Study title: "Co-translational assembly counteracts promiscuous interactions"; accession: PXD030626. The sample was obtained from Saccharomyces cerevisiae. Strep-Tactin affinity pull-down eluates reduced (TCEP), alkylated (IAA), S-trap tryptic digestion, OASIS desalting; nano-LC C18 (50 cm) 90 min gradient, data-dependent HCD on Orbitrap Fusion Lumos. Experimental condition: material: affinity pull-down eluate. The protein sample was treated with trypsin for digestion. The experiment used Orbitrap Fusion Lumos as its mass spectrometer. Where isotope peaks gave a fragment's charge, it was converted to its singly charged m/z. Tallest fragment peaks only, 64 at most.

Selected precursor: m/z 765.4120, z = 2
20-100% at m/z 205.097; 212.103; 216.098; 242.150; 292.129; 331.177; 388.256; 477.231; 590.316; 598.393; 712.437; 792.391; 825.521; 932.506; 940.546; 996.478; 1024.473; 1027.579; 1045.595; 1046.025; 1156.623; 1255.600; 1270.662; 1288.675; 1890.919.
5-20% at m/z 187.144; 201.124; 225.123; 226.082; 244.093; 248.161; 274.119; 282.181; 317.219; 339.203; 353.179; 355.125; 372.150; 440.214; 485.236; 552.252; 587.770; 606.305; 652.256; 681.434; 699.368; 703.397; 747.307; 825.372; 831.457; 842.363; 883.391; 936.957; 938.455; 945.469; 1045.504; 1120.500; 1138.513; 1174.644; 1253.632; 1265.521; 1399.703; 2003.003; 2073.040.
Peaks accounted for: b2-NH3 225.123 | b2 242.150 | y2 248.161 | int. QNE 372.150 | y4 477.231 | b4 485.236 | y5 590.316 | b6 699.368 | y6 703.397 | y7 831.457 | y8 932.506 | y9-H2O 1027.579 | y9 1045.595 | y10-H2O 1156.623 | y10 1174.644 | y11-H2O 1270.662 | y11 1288.675 | y12-NH3 1399.703
Peptide call: IQNELTQLINDTK (0.99)
Mods: none
Formula: C65H112N18O24
Calculated mass: 1528.8097 Da
Error: -0.2 ppm
Bonds covered: 9 of 12
Stretches of unproven order: I1-Q2, N10-D11, T12-K13